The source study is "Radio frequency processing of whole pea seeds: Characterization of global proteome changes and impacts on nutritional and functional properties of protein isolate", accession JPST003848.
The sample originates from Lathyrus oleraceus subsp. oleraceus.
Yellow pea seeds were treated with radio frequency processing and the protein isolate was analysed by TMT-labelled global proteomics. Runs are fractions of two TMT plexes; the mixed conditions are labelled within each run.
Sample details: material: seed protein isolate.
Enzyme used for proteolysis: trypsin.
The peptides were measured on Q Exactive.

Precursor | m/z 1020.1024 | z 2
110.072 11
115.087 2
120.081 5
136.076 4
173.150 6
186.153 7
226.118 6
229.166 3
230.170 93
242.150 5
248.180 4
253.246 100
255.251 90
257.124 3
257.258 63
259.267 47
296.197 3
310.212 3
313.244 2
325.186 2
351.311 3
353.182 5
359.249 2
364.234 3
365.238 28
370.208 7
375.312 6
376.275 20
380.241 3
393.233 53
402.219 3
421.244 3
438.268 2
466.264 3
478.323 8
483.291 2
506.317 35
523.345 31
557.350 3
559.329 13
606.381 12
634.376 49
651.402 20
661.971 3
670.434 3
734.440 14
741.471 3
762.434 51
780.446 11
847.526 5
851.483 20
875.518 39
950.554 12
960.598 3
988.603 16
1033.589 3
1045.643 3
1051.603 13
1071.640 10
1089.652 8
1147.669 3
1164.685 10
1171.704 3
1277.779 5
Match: [+229.1629]-YLQQLLTVAEQFK[+229.1629]
Estimated probability: 99%
Modifications: a TMT 6/10/11-plex tag on the N-terminus and a TMT 6/10/11-plex tag on K13
Monoisotopic mass: 2038.1869 Da
Precursor error: +1.7 ppm
Backbone bonds with an ion: 12 of 12
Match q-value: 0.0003
Source protein: protein disulfide-isomerase (KIW84_020884, A0A9D4Y8K6)
Observed mass: 2038.190 Da
Interpreted peaks: cleaved tag = 230.170 | b1+ = 393.233 | b4+ = 762.434 | b3+ = 634.376 | b5+ = 875.518 | b2+ = 506.317 | y2+ = 523.345 | a1+ = 365.238 | y1+ = 376.275 | y5+ = 851.483 | y3+ = 651.402 | b6+ = 988.603 | a4+ = 734.440 | y7+ = 1051.603 | a3+ = 606.381 | y6+ = 950.554 | y4+ = 780.446 | y8+ = 1164.685 | b7-H2O+ = 1071.640 | b7+ = 1089.652 | a2+ = 478.323 | internal LQQ = 370.208 | a5+ = 847.526 | immonium F = 120.081 | internal LQ = 242.150 | immonium Y = 136.076 | y7-H2O+ = 1033.589 | internal QQ = 257.124 | y1-NH3+ = 359.249 | internal LQQL = 483.291